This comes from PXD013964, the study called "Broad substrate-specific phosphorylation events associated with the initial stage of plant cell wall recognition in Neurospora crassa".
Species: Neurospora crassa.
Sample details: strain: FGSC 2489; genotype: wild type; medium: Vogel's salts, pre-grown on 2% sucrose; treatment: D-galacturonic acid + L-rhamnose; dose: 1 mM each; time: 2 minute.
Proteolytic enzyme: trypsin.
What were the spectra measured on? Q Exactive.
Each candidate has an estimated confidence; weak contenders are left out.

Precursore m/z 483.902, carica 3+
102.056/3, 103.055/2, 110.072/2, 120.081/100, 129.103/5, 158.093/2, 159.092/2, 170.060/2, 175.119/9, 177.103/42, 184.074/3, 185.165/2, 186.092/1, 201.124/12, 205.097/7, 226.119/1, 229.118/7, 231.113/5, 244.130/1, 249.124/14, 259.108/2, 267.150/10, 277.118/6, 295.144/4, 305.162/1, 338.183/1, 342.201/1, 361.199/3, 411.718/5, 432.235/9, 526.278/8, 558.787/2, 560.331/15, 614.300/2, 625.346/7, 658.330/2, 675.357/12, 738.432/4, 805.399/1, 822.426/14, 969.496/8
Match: GFEFFFDKAWR [0.99]
Elemental formula: C73H92N16O16; Theoretical neutral mass: 1448.6877 Da; Bonds covered: 9 of 10; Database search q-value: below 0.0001; Source protein: Elongation factor 1-gamma (NCU03826, Q7S7R7); Organism: Neurospora crassa; Neutral mass: 1448.684 Da; Residues the ladder does not order: G1-F2
Fragment assignments: 175.119: y1, 361.199: y2, 432.235: y3, 560.331: y4, 675.357: y5, 338.183: y5²⁺, 822.426: y6, 411.718: y6²⁺, 969.496: y7, 558.787: y8²⁺, 205.097: b2, 158.093: y1-NH3, 658.330: y5-NH3, 805.399: y6-NH3, 614.300: y9-H2O²⁺, 177.103: a2, 244.130: int(DK), 249.124: int(FE-CO), 259.108: int(FE-H2O), 267.150: int(FF-CO), 277.118: int(FE), 295.144: int(FF), 102.056: imm(E), 120.081: imm(F), 159.092: imm(W)